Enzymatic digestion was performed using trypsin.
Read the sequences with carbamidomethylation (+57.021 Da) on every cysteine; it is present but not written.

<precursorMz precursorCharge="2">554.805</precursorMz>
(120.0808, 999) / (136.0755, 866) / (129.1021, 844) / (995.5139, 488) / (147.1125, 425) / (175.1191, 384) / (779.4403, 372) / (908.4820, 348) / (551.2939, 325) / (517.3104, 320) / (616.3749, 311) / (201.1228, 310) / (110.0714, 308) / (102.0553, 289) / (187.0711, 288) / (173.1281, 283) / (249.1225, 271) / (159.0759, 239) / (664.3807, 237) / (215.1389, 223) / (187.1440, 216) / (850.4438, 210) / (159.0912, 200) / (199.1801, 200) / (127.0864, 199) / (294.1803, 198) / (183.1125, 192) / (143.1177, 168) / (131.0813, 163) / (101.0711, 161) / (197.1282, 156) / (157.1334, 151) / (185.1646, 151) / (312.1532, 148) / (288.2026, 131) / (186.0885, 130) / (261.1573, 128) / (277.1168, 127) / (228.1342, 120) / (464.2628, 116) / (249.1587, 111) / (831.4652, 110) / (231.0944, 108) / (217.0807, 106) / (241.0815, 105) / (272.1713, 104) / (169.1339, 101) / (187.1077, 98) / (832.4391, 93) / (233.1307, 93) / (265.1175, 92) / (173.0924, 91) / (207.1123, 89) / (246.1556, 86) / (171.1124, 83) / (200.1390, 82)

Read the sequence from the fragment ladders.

With m/z 554.805 and charge 2+, the precursor has a neutral mass of 1107.595 Da.

Series: y; read from: C-terminus; start: water plus a proton (19.018):
y1 175.1191: +156.1013 = R
y2 288.2026: +113.0835 = L/I
y4 517.3104: +229.1078 = perhaps Q + T (order unknown)
y5 616.3749: +99.0645 = V
y6 779.4403: +163.0654 = Y
y7 908.4820: +129.0417 = E
y8 995.5139: +87.0319 = S
Remaining mass between the last y ion and MH+: 113.09 = L/I

Sequence with mass gaps: LSEYV[229.1078]LR. I and L are not distinguished.

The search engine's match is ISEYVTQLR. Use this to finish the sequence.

Gap 229.1078 -> TQ (229.106)
The whole peptide comes to 1107.592 Da, against 1107.595 measured.

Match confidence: high, 99%
Labelled peaks: Imm-Y = 136.0755; y8 = 995.5139; y1 = 175.1191; y6 = 779.4403; y7 = 908.4820; y4 = 517.3104; y5 = 616.3749; b2 = 201.1228; Imm-E = 102.0553; a2 = 173.1281; b2-H2O = 183.1125; Imm-Q = 101.0711; b3-H2O = 312.1532; y2 = 288.2026